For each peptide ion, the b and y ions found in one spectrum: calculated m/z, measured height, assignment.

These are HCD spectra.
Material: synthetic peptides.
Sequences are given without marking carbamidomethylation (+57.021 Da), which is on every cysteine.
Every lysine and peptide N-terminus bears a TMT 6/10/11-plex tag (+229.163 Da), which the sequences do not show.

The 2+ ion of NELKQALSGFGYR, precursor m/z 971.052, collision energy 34
175.1190 1000 y1
338.1823 74 y2
344.2131 519 b1
395.2037 296 y3
473.2557 852 b2
542.2722 185 y4
571.8503 296 b6++
586.3398 444 b3
599.2936 370 y5
628.3923 407 b7++
671.9084 259 b8++
678.3853 185 y10++
686.3256 556 y6
700.4191 296 b9++
734.9273 889 y11++
773.9533 370 b10++
799.4486 667 y12++
802.4641 444 b11++
870.4468 593 y8
883.9957 667 b12++
943.5977 370 b4
998.5054 519 y9
1071.6562 370 b5
1142.6934 296 b6
1255.7775 259 b7
1355.7633 111 y10
1468.8474 185 y11
1766.9841 111 b12

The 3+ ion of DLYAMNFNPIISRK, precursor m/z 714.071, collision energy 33
345.1971 1000 b1
376.2757 636 y1
458.2812 455 b2
471.8185 455 y6++
528.8400 182 y7++
602.3742 455 y8++
619.4089 182 y3
621.3445 545 b3
659.3956 182 y9++
692.3817 818 b4
724.9159 182 y10++
732.4929 91 y4
760.4344 273 y11++
823.4221 455 b5
841.9661 273 y12++
898.5082 273 y13++
937.4651 455 b6
942.6298 545 y6
1056.6727 91 y7
1084.5334 91 b7
1198.5764 273 b8
1203.7411 91 y8
1317.7841 91 y9

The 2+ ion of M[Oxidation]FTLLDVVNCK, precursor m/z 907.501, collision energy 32
376.2757 420 y1
377.2056 420 b1
524.2740 180 b2
536.3064 430 y2
625.3217 200 b3
650.3493 750 y3
738.4058 290 b4
749.4177 470 y4
848.4861 1000 y5
851.4898 240 b5
963.5131 650 y6
966.5168 420 b6
1065.5852 130 b7
1076.5972 500 y7
1164.6536 120 b8
1189.6812 310 y8
1278.6965 40 b9
1290.7289 210 y9
1437.7974 210 y10

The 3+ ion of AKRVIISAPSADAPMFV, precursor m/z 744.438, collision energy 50
118.0863 77 y1
265.1547 483 y2
301.2073 110 b1
407.7868 374 b3++
457.3210 187 b4++
493.2479 33 y4
513.8630 341 b5++
570.4051 319 b6++
613.9211 1000 b7++
649.4396 604 b8++
658.4652 110 b2
697.9660 143 b9++
741.4821 428 b10++
777.0006 110 b11++
834.5141 879 b12++
1026.7188 44 b5
1226.8348 88 b7
1297.8721 99 b8
1668.0209 44 b12